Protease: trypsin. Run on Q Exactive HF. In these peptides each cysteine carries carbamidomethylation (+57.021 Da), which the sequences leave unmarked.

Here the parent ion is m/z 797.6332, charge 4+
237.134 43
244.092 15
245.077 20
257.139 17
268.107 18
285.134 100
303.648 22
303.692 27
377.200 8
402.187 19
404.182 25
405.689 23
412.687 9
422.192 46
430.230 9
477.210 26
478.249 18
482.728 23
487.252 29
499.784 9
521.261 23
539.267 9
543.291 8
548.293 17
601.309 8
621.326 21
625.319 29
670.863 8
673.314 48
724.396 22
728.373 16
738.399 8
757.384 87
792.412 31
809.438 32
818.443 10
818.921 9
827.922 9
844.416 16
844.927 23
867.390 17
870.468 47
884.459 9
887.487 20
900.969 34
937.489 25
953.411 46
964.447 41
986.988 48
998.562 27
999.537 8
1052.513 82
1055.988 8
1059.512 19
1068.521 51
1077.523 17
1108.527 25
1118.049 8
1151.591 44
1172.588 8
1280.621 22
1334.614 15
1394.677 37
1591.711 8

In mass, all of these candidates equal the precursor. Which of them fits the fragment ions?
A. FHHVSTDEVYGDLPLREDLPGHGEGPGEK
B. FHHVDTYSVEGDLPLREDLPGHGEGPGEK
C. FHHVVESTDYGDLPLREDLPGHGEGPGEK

Answer: A

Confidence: 0.99
Peaks accounted for:
237.134 → internal HV
244.092 → internal GEG
245.077 → internal DE
257.139 → a2
285.134 → b2
404.182 → b3-H2O
405.689 → y8²⁺
412.687 → b7²⁺
422.192 → b3
430.230 → y4
477.210 → b8²⁺
482.728 → y10²⁺
487.252 → y5
521.261 → b4
539.267 → y11²⁺
673.314 → y7
724.396 → internal PLREDL
844.416 → y16²⁺
867.390 → y9
900.969 → y17²⁺
953.411 → b8
964.447 → y10
986.988 → y19²⁺
1055.988 → b18²⁺
1059.512 → y11-H2O
1068.521 → y20²⁺
1077.523 → y11
1118.049 → y21²⁺